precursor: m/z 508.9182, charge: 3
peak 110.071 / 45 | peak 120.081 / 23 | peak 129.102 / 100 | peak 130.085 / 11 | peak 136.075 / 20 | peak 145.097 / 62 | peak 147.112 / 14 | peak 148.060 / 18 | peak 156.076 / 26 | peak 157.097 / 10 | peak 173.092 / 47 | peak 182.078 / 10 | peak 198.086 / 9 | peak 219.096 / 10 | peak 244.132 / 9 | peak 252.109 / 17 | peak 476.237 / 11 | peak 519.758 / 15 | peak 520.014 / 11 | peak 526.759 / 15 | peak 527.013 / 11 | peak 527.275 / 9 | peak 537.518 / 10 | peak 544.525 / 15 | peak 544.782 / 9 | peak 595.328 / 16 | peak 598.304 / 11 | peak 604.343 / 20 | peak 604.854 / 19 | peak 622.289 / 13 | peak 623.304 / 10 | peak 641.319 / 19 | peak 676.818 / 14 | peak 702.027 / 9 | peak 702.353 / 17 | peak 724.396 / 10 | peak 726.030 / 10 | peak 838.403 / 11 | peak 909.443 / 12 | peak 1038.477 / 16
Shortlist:
* TAASGVEANSRPLDH	90%
Bonds covered: 6 of 14; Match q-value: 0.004; Taxon: Homo sapiens; Neutral mass: 1523.733 Da
Peak assignments: [(156.076, "y1"), (838.403, "y7"), (909.443, "y8"), (1038.477, "y9"), (519.758, "y9(2+)"), (641.319, "y12(2+)"), (676.818, "y13(2+)"), (173.092, "b2"), (244.132, "b3"), (145.097, "a2"), (110.071, "imm H")]

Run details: Sample source (organism): Homo sapiens. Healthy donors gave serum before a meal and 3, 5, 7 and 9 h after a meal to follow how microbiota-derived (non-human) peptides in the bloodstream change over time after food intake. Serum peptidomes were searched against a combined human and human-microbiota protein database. The sample: material: blood serum; clinical group: healthy; extract: endogenous peptides (below 10 kDa ultrafiltrate, C18 desalted). Digestion: none; peptides measured without protease treatment. Instrument of acquisition: Q Exactive HF.